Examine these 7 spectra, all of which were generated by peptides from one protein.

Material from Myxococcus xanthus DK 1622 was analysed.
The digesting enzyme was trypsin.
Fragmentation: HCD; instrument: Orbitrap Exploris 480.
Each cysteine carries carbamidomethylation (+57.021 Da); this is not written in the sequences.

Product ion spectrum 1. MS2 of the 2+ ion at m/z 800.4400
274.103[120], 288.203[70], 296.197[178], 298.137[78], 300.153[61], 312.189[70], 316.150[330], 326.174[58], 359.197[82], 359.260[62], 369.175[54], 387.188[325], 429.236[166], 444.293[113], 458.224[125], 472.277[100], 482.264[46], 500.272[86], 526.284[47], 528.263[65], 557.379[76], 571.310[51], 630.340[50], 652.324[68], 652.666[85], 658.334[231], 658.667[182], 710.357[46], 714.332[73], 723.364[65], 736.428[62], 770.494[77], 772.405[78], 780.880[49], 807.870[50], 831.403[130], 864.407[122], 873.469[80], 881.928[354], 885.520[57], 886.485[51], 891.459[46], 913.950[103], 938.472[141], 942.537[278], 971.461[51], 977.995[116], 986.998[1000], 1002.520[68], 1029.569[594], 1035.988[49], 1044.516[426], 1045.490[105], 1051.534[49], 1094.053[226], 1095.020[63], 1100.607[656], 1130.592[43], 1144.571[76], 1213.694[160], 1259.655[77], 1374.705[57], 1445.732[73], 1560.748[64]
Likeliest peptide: LSDALASGDNVLGVIR - 0.99
Peaks accounted for:
ion	m/z
y2	288.203
y4	444.293
y5	557.379
y7	770.494
y8	885.520
y9	942.537
y10	1029.569
y11	1100.607
y12	1213.694
b3	316.150
b4	387.188
b5	500.272
b6	571.310
b7	658.334
b3-18	298.137
b4-18	369.175
b5-18	482.264
a5	472.277
SDA internal	274.103

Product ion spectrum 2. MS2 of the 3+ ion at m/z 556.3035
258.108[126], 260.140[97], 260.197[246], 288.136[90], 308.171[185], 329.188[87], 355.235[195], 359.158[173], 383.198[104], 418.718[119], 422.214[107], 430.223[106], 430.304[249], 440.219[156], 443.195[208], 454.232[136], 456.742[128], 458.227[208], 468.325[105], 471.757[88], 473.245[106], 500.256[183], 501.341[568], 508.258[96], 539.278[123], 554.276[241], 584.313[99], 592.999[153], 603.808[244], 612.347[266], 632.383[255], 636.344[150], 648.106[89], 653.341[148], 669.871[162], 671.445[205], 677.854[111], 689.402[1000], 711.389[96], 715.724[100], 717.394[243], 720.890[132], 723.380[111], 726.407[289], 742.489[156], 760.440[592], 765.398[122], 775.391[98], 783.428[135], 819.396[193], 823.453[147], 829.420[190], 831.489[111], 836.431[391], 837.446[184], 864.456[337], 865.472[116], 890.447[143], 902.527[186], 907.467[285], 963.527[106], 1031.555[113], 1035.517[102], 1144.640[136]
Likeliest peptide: TNIGHLEAAAGMAGLIK - 0.99
Peaks accounted for:
ion	m/z
y2	260.197
y4	430.304
y5	501.341
y6	632.383
y7	689.402
y8	760.440
y9	831.489
y10	902.527
y11	1031.555
y12	1144.640
y14^2+	669.871
y15^2+	726.407
y16^2+	783.428
b3	329.188
b6	636.344
b7	765.398
b7^2+	383.198
b8	836.431
b8^2+	418.718
b9	907.467
b9^2+	454.232
b11	1035.517
y15-18^2+	717.394
b8-17	819.396
b9-17	890.447
IGH internal	308.171
AGLI internal	355.235
NIGH internal	422.214

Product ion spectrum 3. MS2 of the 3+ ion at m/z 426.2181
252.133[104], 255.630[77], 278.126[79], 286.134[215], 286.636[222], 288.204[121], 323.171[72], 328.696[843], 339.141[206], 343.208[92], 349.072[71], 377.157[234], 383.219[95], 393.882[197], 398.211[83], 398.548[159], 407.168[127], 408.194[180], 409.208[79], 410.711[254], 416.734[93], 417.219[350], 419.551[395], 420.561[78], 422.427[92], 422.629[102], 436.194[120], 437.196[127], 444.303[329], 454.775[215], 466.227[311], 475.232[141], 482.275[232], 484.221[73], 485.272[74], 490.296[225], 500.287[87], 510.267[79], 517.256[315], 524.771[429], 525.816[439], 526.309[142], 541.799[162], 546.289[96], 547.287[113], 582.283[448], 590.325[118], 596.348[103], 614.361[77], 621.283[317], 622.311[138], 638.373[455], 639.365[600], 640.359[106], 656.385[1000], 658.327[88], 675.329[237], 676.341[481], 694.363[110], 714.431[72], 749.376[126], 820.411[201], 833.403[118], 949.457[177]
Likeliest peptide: LDVEAKEETSR - 0.99
Peaks accounted for:
ion	m/z
y5	621.283
y6	749.376
y7	820.411
y7^2+	410.711
y8	949.457
y8^2+	475.232
y9^2+	524.771
y10^2+	582.283
y8-18^2+	466.227

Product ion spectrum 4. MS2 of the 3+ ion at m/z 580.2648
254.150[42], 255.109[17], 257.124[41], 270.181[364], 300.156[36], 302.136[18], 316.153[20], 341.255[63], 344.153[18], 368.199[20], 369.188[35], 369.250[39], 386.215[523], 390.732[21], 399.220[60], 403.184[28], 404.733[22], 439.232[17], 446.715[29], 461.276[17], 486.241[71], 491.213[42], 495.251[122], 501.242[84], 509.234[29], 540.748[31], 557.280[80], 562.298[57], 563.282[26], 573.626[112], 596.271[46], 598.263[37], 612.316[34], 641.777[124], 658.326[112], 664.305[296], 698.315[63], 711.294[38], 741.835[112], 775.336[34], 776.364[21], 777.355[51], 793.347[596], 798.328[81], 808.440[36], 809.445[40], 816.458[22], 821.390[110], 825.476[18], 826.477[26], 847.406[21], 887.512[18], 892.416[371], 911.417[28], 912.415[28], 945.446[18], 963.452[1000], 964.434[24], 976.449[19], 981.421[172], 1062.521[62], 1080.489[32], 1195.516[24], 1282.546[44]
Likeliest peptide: GGAASLSDVCYTASSHR - 0.99
Peaks accounted for:
ion	m/z
y4	486.241
y5	557.280
y6	658.326
y7	821.390
y8	981.421
y8^2+	491.213
y9	1080.489
y9^2+	540.748
y10	1195.516
y10^2+	598.263
y11	1282.546
y11^2+	641.777
y12^2+	698.315
y13^2+	741.835
y14^2+	777.355
b4	257.124
b5	344.153
b6-18	439.232
SDV internal	302.136
SLSD internal	403.184

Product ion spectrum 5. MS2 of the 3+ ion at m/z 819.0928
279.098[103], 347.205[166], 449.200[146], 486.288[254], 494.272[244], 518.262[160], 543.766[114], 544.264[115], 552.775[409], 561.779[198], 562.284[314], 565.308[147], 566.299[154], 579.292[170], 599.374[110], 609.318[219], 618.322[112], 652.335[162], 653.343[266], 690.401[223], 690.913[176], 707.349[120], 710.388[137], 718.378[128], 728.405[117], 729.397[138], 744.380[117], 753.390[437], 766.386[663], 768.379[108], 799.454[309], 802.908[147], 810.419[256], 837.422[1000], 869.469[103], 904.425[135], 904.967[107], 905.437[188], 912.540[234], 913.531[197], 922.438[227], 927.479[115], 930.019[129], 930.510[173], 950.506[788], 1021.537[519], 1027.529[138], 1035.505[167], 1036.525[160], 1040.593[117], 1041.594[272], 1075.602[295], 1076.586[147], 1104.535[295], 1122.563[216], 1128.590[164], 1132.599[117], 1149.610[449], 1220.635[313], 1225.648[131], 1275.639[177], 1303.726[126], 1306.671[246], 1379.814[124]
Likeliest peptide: EAHQLGAGSALSLAQALANSAFTAR - 0.99
Peaks accounted for:
ion	m/z
y3	347.205
y4	494.272
y5	565.308
y6	652.335
y7	766.386
y8	837.422
y9	950.506
y10	1021.537
y11	1149.610
y12	1220.635
b5	579.292
b7	707.349
b10	922.438
b11	1035.505
b11^2+	518.262
b12	1122.563
b12^2+	561.779
b13^2+	618.322
b14	1306.671
b16^2+	753.390
y11-18^2+	566.299
b10-18	904.425
b12-18	1104.535
b12-18^2+	552.775
b13-18^2+	609.318
b16-18^2+	744.380
Likely also present: GLYDLYLAELPELK, charge 2, m/z 818.94; its peaks: b4 449.200, b5 562.284, y5 599.374, y7 799.454, y8 912.540, y9 1075.602

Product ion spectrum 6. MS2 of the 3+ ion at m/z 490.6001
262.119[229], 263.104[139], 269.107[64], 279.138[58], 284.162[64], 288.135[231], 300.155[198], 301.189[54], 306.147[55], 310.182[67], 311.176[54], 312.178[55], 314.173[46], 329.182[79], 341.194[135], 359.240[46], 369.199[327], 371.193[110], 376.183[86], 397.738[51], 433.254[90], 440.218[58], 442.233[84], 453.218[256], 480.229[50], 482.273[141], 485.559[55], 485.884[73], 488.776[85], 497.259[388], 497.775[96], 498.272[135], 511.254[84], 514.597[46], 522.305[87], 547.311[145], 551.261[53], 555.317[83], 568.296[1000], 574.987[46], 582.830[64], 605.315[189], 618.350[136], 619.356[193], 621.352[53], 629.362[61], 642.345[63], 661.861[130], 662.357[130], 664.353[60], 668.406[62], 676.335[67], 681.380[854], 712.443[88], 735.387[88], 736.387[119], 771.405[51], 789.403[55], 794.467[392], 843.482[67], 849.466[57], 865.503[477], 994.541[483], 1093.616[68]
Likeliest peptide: FSAAVEALLAQGHR - 0.99
Peaks accounted for:
ion	m/z
y2	312.178
y3	369.199
y4	497.259
y5	568.296
y6	681.380
y6^2+	341.194
y7	794.467
y7^2+	397.738
y8	865.503
y8^2+	433.254
y9	994.541
y9^2+	497.775
y10	1093.616
y10^2+	547.311
y11^2+	582.830
y12^2+	618.350
y13^2+	661.861
b3	306.147
b7	676.335
b8	789.403
y4-17	480.229
y5-17	551.261
y6-17	664.353
y9-18^2+	488.776
b3-18	288.135
b8-18	771.405
AVE internal	300.155
EAL internal	314.173
SAAV internal	329.182
AAVE internal	371.193
y13^2+ isotope	662.357

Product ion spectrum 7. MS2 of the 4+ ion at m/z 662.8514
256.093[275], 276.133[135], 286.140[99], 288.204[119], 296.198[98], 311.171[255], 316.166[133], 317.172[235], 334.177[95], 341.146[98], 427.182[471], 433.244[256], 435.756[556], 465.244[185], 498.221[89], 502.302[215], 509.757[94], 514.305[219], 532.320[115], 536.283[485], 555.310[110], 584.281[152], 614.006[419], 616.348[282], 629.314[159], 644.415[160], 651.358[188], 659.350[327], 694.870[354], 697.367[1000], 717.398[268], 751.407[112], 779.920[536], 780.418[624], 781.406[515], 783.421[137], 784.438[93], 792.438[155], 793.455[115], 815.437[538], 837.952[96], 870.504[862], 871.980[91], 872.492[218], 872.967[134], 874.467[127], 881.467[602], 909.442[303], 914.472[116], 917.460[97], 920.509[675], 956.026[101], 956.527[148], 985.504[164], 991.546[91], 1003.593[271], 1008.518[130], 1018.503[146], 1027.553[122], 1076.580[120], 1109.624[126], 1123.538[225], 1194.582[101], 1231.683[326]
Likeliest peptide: DSAPGAPAAAPLAGLASVITHEHPELR - 0.99
Peaks accounted for:
ion	m/z
y2	288.204
y4	514.305
y5	651.358
y7	917.460
y8	1018.503
y8^2+	509.757
y11^2+	659.350
y12^2+	694.870
y13^2+	751.407
y14^2+	779.920
y15^2+	815.437
y16^2+	871.980
y17^2+	920.509
y17^3+	614.006
y18^2+	956.026
y19^2+	991.546
y21^3+	717.398
y24^3+	792.438
y5-18^2+	317.172
b3-18	256.093
APAA internal	311.171
PGAPAA internal	465.244
y14^2+ isotope	780.418
y18^2+ isotope	956.527
Likely also present: LLSLSNEPMPLLETFKR, charge 3, m/z 663.37; its peaks: y6 793.455, b9 985.504, y8 1003.593, y10 1231.683

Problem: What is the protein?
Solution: Polyketide synthase (MXAN_4527, Q1D3S8).